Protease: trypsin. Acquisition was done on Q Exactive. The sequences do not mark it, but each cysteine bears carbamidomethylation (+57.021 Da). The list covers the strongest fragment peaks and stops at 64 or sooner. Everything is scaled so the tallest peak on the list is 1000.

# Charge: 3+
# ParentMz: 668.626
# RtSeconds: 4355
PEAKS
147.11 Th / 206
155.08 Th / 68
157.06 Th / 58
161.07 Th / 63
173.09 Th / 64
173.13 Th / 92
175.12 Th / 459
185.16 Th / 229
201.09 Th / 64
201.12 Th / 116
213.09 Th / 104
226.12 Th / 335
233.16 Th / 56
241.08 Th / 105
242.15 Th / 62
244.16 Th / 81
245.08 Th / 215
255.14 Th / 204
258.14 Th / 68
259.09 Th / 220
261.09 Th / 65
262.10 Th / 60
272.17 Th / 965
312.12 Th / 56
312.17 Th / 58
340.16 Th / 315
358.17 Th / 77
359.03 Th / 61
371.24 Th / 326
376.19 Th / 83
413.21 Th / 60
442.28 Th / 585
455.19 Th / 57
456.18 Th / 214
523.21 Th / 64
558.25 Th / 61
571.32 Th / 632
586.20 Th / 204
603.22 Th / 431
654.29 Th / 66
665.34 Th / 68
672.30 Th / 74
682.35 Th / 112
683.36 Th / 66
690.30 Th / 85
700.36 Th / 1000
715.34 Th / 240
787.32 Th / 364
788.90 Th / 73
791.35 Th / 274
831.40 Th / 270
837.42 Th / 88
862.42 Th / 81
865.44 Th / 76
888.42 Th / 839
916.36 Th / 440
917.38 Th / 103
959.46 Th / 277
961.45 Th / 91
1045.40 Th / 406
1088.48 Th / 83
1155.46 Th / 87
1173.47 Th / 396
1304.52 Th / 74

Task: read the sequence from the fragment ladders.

A neutral mass of 2002.856 Da follows from the precursor at m/z 668.626 with charge 3+.

y ladder as read from the C-terminus, with water plus a proton (19.018) as the base:
y1 175.12: +156.10 = R
y2 272.17: +97.05 = P
y3 371.24: +99.07 = V
y4 442.28: +71.04 = A
y5 571.32: +129.04 = E
y6 700.36: +129.04 = E
y7 831.40: +131.04 = M
y8 888.42: +57.02 = G
y9 959.46: +71.04 = A
The gap from the last y ion to the whole peptide (MH+) is 1044.40, which corresponds to a gap that this step does not resolve

The b ions, taken from the N-terminus, build up from a proton (1.007):
b(n) 558.25: +557.24 = a gap that this step does not resolve
b(n) 672.30: +114.05 = possibly N, or G + G
b(n) 787.32: +115.02 = D
b(n) 916.36: +129.04 = E
b(n) 1045.40: +129.04 = E
b(n) 1173.47: +128.07 = a gap, perhaps Q, or A + G
b(n) 1304.52: +131.05 = M

Sequence with mass gaps: <557.24><114.05>DEEAGMEEAVPR.

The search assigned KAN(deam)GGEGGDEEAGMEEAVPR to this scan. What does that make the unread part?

The gap of 557.24 is KAN(deam)GGE, calculated 557.245.
The gap of 114.05 is GG, calculated 114.043.
Calculated mass 2002.854 Da; observed 2002.856 Da.

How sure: 90%
Peak identities:
173.09: internal-EA-CO
175.12: y1+
201.09: internal-EA
241.08: internal-EE-H2O
245.08: internal-DE
255.14: y2-NH3+
259.09: internal-EE
261.09: internal-ME
272.17: y2+
371.24: y3+
442.28: y4+
523.21: b11++
558.25: b6+
571.32: y5+
654.29: b8-H2O+
672.30: b8+
682.35: y6-H2O+
700.36: y6+
787.32: b9+
831.40: y7+
888.42: y8+
916.36: b10+
959.46: y9+
1045.40: b11+
1155.46: b13-H2O+
1173.47: b13+
1304.52: b14+